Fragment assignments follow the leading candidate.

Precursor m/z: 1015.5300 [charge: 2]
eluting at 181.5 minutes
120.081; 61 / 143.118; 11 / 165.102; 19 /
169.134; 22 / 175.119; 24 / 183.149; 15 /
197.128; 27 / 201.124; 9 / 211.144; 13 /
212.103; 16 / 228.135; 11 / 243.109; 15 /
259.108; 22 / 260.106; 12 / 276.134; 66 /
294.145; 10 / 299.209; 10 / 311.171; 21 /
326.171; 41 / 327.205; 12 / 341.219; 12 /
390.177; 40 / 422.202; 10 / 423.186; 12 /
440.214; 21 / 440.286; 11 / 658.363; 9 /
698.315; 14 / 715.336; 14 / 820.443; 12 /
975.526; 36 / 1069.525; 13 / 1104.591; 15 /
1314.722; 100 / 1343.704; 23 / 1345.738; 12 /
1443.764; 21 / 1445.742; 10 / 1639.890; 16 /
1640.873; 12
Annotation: 120.081 Imm-F | 169.134 int(PV-CO) | 175.119 y1 | 183.149 int(PI-CO) | 197.128 int(PV) | 201.124 int(SL) | 211.144 int(PI) | 212.103 int(NP) | 243.109 int(QN) | 259.108 b2-NH3 | 276.134 b2 | 311.171 int(NPV) | 326.171 int(PVE) | 390.177 b3 | 440.214 int(NPVE) | 698.315 b6-NH3 | 715.336 b6 | 820.443 y14^2 | 1104.591 y9 | 1314.722 y11 | 1443.764 y12 | 1639.890 y14
Proposed sequence: FQNPVEPIEPVWFSLAR as its M+1 isotope
Conf.: 0.90
Modifications: none | Formula: C97H141N23O25 | Monoisotopic mass: 2028.0469 Da | Matched intensity: 71% | Species: Homo sapiens | Neutral mass: 2029.045 Da (M+1 peak)

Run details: In terms of species, the sample is from Homo sapiens. Sample details: material: prostate tissue, FFPE radical prostatectomy; method: Super-SILAC spike-in standard, Q Exactive; extract: whole cell protein extract, FASP digest, SAX fractionation. Protease for the digest: trypsin. Fragmentation mode: HCD.